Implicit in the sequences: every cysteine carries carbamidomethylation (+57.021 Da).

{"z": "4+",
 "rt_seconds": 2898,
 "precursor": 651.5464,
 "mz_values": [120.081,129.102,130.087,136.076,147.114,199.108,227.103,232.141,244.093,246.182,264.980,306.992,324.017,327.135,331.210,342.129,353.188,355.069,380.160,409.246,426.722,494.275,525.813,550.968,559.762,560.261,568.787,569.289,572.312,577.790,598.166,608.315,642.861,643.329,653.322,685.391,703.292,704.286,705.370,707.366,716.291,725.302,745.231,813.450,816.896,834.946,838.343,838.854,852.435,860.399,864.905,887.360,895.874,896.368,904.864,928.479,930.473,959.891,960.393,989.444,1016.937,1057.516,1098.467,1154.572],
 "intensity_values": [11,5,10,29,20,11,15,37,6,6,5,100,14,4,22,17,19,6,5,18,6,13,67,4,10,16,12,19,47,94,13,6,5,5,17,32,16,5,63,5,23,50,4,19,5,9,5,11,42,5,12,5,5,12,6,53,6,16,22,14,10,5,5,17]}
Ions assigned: 120.081 [imm F] | 129.102 [y(1)-H2O] | 130.087 [y(1)-NH3] | 136.076 [imm Y] | 147.114 [y(1)] | 199.108 [internal EP-CO] | 227.103 [internal EP] | 244.093 [internal DQ] | 246.182 [y(2)] | 327.135 [internal YY] | 342.129 [internal PED] | 409.246 [y(3)] | 568.787 [y(9)-H2O^2] | 572.312 [y(4)] | 577.790 [y(9)^2] | 685.391 [y(5)] | 716.291 [b(11)-H2O^2] | 725.302 [b(11)^2] | 813.450 [y(6)] | 838.343 [b(13)^2] | 887.360 [b(14)-NH3^2] | 895.874 [b(14)^2] | 928.479 [y(7)] | 959.891 [b(15)^2] | 960.393 [b(15)^2 iso1] | 1057.516 [y(8)] | 1154.572 [y(9)]
Possible peptides:
#1 SN[+0.9840]YYNFLRCTEPEDQLYYVK - likely, 70%
#2 SNYYN[+0.9840]FLRCTEPEDQLYYVK - long shot, 20%
Same sequence; the site is what is uncertain.
From protein: Probable serine carboxypeptidase CPVL (CPVL, Q9H3G5) | Protein positions: 312-331 | Species: Homo sapiens | Measured neutral mass: 2602.156 Da

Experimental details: The specimen is from Homo sapiens. The data were collected using HCD fragmentation.